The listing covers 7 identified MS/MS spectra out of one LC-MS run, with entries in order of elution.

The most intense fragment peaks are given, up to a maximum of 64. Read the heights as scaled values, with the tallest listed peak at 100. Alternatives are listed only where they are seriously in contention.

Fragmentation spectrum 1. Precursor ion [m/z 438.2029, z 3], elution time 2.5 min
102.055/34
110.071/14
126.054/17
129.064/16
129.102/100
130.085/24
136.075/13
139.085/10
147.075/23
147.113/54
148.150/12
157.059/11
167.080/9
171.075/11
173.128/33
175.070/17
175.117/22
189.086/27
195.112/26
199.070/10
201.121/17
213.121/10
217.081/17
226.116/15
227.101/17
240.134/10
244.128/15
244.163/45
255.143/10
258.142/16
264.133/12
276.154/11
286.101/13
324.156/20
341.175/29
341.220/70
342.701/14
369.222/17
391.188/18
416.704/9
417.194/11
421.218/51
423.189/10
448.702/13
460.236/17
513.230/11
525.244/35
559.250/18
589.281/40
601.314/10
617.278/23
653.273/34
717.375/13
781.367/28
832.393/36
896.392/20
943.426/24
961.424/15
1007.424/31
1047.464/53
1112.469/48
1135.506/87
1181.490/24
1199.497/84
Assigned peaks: 147.113 -> y1 | 276.154 -> y2 | 423.189 -> y3 | 653.273 -> y5 | 781.367 -> y6 | 391.188 -> y6²⁺ | 896.392 -> y7 | 448.702 -> y7²⁺ | 513.230 -> y8²⁺ | 1112.469 -> y9 | 1199.497 -> y10 | 201.121 -> b2 | 417.194 -> b4 | 129.102 -> y1-H2O | 130.085 -> y1-NH3 | 258.142 -> y2-H2O | 460.236 -> y4-CH4SO | 589.281 -> y5-CH4SO | 717.375 -> y6-CH4SO | 832.393 -> y7-CH4SO | 416.704 -> y7-CH4SO²⁺ | 1007.424 -> y8-H2O | 1135.506 -> y10-CH4SO | 1181.490 -> y10-H2O | 173.128 -> a2 | 102.055 -> Imm-E
Peptide matches:
- LSSEDKETM[Oxidation]EK (99%)
Modifications: oxidation on M9
Calculated monoisotopic mass: 1311.5864 Da
Bonds covered: 9 of 10
Order taken from the database: E7-T8

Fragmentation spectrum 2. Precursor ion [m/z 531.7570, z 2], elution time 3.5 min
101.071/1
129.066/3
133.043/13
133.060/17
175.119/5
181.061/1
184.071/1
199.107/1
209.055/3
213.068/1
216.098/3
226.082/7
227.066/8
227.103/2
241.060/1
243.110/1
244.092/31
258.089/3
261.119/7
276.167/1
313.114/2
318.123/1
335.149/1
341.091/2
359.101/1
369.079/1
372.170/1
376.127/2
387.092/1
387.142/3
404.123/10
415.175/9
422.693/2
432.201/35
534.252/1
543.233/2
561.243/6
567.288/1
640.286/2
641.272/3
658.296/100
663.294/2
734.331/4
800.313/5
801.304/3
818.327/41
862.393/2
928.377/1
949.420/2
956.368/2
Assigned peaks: 175.119 -> y1 | 276.167 -> y2 | 534.252 -> y4 | 663.294 -> y5 | 734.331 -> y6 | 862.393 -> y7 | 949.420 -> y8 | 422.693 -> y7-H2O²⁺ | 641.272 -> b6-NH3 | 101.071 -> Imm-Q
Peptide matches:
- LSQAEEETR (99%)
Modifications: none
Calculated monoisotopic mass: 1061.4989 Da
Bonds covered: 7 of 8
Order taken from the database: none

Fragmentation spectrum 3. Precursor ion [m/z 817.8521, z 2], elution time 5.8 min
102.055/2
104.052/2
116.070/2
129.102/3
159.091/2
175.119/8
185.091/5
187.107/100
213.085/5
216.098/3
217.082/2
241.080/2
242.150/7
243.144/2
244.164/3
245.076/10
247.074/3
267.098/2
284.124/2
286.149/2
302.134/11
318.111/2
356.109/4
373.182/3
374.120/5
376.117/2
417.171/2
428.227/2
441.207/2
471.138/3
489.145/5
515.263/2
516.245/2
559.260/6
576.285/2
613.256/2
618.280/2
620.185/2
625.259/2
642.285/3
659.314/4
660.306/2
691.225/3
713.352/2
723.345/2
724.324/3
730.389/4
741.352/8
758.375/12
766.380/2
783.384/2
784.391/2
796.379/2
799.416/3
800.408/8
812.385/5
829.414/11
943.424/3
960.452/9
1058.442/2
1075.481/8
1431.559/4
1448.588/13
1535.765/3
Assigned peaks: 187.107 -> y2 | 302.134 -> y3 | 243.144 -> b2 | 659.314 -> b6 | 758.375 -> b7 | 829.414 -> b8 | 960.452 -> b9 | 1075.481 -> b10 | 1448.588 -> b13 | 284.124 -> y3-H2O | 441.207 -> b4-NH3 | 642.285 -> b6-NH3 | 741.352 -> b7-NH3 | 812.385 -> b8-NH3 | 943.424 -> b9-NH3 | 1431.559 -> b13-NH3 | 185.091 -> int(DP-CO) | 213.085 -> int(DP) | 216.098 -> int(NT) | 217.082 -> int(DE-CO) | 245.076 -> int(DE) | 247.074 -> int(MD) | 318.111 -> int(AMD) | 356.109 -> int(DEE-H2O) | 374.120 -> int(DEE) | 376.117 -> int(MDE) | 417.171 -> int(NTNS) | 489.145 -> int(DEED) | 102.055 -> Imm-E | 104.052 -> Imm-M
Peptide matches:
- KNTNSNVAMDEEDPA (99%)
Modifications: none
Calculated monoisotopic mass: 1633.6890 Da
Bonds covered: 8 of 14
Order taken from the database: K1-N2, T3-N6, P14-A15

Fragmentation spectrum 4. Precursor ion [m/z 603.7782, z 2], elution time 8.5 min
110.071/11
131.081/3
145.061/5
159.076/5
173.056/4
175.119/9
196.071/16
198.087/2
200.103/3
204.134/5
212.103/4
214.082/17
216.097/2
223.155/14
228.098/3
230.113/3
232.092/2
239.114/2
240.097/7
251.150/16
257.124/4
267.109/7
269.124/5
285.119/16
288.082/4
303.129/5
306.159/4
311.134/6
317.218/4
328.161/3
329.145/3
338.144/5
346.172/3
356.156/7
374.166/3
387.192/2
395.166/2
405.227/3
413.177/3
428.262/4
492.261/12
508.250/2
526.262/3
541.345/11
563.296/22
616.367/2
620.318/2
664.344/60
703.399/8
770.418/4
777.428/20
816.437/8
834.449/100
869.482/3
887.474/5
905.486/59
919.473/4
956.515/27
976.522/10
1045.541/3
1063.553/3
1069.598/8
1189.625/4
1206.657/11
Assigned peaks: 204.134 -> y2 | 317.218 -> y3 | 616.367 -> y6 | 703.399 -> y7 | 919.473 -> y9 | 173.056 -> b2 | 288.082 -> b3 | 145.061 -> a2
Peptide matches:
- DGDSESADLLGK (90%)
Modifications: none
Calculated monoisotopic mass: 1205.5412 Da
Bonds covered: 6 of 11
Order taken from the database: D1-G2, S4-E5, A7-L9, G11-K12

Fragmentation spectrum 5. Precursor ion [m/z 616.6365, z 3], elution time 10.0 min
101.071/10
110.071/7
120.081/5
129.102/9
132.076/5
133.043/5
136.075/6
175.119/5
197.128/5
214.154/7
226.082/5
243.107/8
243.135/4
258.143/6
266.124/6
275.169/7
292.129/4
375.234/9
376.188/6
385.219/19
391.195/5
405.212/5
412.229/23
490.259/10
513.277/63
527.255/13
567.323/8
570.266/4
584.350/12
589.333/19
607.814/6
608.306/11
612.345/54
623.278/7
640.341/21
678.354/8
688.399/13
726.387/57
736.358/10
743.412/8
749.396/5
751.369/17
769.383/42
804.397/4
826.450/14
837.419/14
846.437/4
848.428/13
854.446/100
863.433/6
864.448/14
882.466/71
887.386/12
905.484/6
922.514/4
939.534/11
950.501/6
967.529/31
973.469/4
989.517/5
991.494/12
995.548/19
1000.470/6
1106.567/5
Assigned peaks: 175.119 -> y1 | 375.234 -> y3 | 490.259 -> y4 | 589.333 -> y5 | 688.399 -> y6 | 848.428 -> y7 | 887.386 -> b8 | 1000.470 -> b9 | 570.266 -> b5-H2O | 110.071 -> Imm-H | 133.043 -> Imm-C(cam) | 136.075 -> Imm-Y
Peptide matches:
- VYHSTPSDLC[Carbamidomethyl]VVDLSR (90%)
Modifications: carbamidomethylation on C10
Calculated monoisotopic mass: 1846.8883 Da
Bonds covered: 7 of 15
Order taken from the database: V1-D8, L14-S15

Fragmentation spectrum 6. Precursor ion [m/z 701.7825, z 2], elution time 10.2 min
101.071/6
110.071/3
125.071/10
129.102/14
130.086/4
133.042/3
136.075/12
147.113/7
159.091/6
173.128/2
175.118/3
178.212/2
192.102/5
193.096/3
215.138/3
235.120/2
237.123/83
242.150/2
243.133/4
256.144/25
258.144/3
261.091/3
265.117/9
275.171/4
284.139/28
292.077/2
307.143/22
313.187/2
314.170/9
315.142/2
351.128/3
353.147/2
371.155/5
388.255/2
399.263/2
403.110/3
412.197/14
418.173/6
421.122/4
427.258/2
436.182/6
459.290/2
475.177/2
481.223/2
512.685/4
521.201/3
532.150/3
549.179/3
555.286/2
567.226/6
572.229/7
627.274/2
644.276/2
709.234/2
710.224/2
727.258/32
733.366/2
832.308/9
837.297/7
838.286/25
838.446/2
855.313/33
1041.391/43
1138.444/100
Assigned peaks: 147.113 -> y1 | 307.143 -> y2 | 436.182 -> y3 | 567.226 -> y4 | 727.258 -> y5 | 855.313 -> y6 | 1041.391 -> y7 | 521.201 -> y7²⁺ | 1138.444 -> y8 | 265.117 -> b2 | 129.102 -> y1-H2O | 130.086 -> y1-NH3 | 418.173 -> y3-H2O | 710.224 -> y5-NH3 | 837.297 -> y6-H2O | 838.286 -> y6-NH3 | 512.685 -> y7-NH3²⁺ | 237.123 -> a2 | 256.144 -> int(PW-CO) | 261.091 -> int(ME) | 284.139 -> int(PW) | 292.077 -> int(C[Carbamidomethyl]M) | 315.142 -> int(WQ) | 403.110 -> int(C[Carbamidomethyl]ME-H2O) | 412.197 -> int(PWQ) | 421.122 -> int(C[Carbamidomethyl]ME) | 475.177 -> int(WQC[Carbamidomethyl]) | 549.179 -> int(QC[Carbamidomethyl]ME) | 572.229 -> int(PWQC[Carbamidomethyl]) | 832.308 -> int(PWQC[Carbamidomethyl]ME) | 101.071 -> Imm-Q | 133.042 -> Imm-C(cam) | 136.075 -> Imm-Y | 159.091 -> Imm-W
Peptide matches:
- TYPWQC[Carbamidomethyl]MEC[Carbamidomethyl]K (99%)
Modifications: carbamidomethylation on C6 and carbamidomethylation on C9
Calculated monoisotopic mass: 1401.5516 Da
Bonds covered: 8 of 9
Order taken from the database: T1-Y2

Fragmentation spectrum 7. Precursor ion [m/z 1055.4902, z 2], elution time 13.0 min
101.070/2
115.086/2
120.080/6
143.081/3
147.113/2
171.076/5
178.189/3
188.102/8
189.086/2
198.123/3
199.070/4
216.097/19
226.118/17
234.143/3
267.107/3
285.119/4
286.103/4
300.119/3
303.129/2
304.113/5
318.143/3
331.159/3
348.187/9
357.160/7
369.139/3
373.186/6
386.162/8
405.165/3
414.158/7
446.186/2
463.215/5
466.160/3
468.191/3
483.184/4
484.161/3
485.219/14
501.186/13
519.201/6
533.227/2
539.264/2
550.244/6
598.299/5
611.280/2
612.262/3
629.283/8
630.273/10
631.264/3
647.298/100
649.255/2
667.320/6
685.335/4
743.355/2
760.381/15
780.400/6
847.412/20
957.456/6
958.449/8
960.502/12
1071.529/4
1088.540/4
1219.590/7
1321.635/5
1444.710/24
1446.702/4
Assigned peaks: 147.113 -> y1 | 234.143 -> y2 | 348.187 -> y3 | 463.215 -> y4 | 550.244 -> y5 | 647.298 -> y6 | 760.381 -> y7 | 847.412 -> y8 | 960.502 -> y9 | 1088.540 -> y10 | 1219.590 -> y11 | 1444.710 -> y13 | 216.097 -> b2 | 303.129 -> b3 | 519.201 -> b5 | 331.159 -> y3-NH3 | 446.186 -> y4-NH3 | 629.283 -> y6-H2O | 630.273 -> y6-NH3 | 743.355 -> y7-NH3 | 1071.529 -> y10-NH3 | 199.070 -> b2-NH3 | 285.119 -> b3-H2O | 286.103 -> b3-NH3 | 386.162 -> b4-H2O | 501.186 -> b5-H2O | 188.102 -> a2 | 171.076 -> int(TS-H2O) | 189.086 -> int(TS) | 198.123 -> int(PQ-CO) | 226.118 -> int(PQ) | 300.119 -> int(PSD) | 304.113 -> int(STD) | 357.160 -> int(PQM) | 373.186 -> int(FPQ) | 414.158 -> int(PSDN) | 485.219 -> int(PQMQ) | 598.299 -> int(PQMQL) | 685.335 -> int(PQMQLS) | 101.070 -> Imm-Q | 120.080 -> Imm-F
Peptide matches:
- NTSTDFPQMQLSLPSDNSK (99%)
Modifications: none
Calculated monoisotopic mass: 2108.9684 Da
Bonds covered: 15 of 18
Order taken from the database: N1-T2, T4-D5, P7-Q8

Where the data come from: The protease used was trypsin. For these measurements the instrument was Orbitrap Fusion Lumos.